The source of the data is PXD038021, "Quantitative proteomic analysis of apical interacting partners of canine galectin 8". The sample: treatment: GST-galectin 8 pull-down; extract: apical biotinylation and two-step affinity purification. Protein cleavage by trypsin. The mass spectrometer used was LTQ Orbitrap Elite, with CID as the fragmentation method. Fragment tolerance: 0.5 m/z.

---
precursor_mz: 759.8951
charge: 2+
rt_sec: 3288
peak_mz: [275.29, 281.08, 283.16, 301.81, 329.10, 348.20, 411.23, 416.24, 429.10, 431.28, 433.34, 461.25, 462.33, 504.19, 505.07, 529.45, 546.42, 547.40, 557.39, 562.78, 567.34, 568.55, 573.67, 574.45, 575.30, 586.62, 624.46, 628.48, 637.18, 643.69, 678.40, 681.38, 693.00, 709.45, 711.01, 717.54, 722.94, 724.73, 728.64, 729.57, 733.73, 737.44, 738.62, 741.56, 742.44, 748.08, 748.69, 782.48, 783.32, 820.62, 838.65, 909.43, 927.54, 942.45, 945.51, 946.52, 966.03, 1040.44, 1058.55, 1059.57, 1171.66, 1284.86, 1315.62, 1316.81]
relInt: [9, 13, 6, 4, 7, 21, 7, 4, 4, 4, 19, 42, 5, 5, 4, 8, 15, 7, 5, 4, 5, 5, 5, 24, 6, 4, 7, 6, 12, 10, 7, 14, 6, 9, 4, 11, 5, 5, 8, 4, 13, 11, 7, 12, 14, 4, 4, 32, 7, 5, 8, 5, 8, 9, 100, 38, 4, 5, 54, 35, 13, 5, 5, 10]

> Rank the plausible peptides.
YALLIYTNYEAGK
Estimated probability: 99%

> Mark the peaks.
[(945.51, "y8"), (1058.55, "y9"), (461.25, "b4"), (946.52, "y8 M+1"), (1059.57, "y9 M+1"), (782.48, "y7"), (574.45, "b5"), (348.20, "b3"), (433.34, "a4"), (546.42, "a5"), (681.38, "y6"), (1171.66, "y10"), (737.44, "b6"), (275.29, "y3"), (709.45, "a6"), (838.65, "b7"), (927.54, "y8-H2O"), (783.32, "y7 M+1"), (678.40, "y12^2+"), (575.30, "b5 M+1"), (462.33, "b4 M+1"), (1315.62, "b11"), (557.39, "b5-NH3"), (1284.86, "y11"), (567.34, "y5"), (820.62, "b7-H2O")]

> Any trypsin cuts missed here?
None.

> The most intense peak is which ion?
The peak at m/z 945.51 belongs to y8, i.e. the last 8 residues (YTNYEAGK), charge 1+.

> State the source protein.
Glutathione S-transferase (A0A8C0NVB3), residues 125 to 137 (not unique: other genes encoding it, 10).